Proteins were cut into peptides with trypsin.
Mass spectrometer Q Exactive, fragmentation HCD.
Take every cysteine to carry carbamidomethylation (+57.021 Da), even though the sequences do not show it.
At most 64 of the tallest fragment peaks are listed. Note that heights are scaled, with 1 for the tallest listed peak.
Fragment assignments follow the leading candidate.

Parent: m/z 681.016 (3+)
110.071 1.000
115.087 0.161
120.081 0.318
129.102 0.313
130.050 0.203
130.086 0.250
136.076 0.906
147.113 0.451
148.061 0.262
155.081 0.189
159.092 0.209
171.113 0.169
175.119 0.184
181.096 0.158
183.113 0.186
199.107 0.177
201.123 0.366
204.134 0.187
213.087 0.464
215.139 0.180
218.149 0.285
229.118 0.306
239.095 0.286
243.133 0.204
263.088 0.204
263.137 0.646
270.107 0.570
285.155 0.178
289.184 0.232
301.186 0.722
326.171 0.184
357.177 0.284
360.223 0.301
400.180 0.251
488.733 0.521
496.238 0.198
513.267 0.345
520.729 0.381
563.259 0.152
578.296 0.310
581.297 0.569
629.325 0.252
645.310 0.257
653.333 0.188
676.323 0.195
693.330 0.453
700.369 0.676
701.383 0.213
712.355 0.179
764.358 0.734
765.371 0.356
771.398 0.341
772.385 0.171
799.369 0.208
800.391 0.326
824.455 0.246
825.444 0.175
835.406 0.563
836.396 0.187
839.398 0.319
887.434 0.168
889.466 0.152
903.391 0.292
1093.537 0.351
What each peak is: 129.102 = y1-H2O; 130.086 = y1-NH3; 147.113 = y1; 201.123 = a2; 218.149 = y2; 229.118 = b2; 270.107 = GPD internal; 285.155 = LGN internal; 289.184 = y3; 326.171 = PDL internal; 360.223 = y4; 400.180 = DLGN internal; 496.238 = b5-NH3; 513.267 = b5; 578.296 = y6; 629.325 = y7-CH4SO; 693.330 = y7; 764.358 = y8; 771.398 = y9-CH4SO; 824.455 = b8; 835.406 = y9; 1093.537 = b11
Possible sequences:
1) IDLGNPTLGPDLAADM[Oxidation]AAAAK (confidence 99%)
PTMs: oxidation on M16 | Molecular formula: C87H145N23O31S | Monoisotopic mass: 2040.0198 Da | Bond coverage: 12 of 20 | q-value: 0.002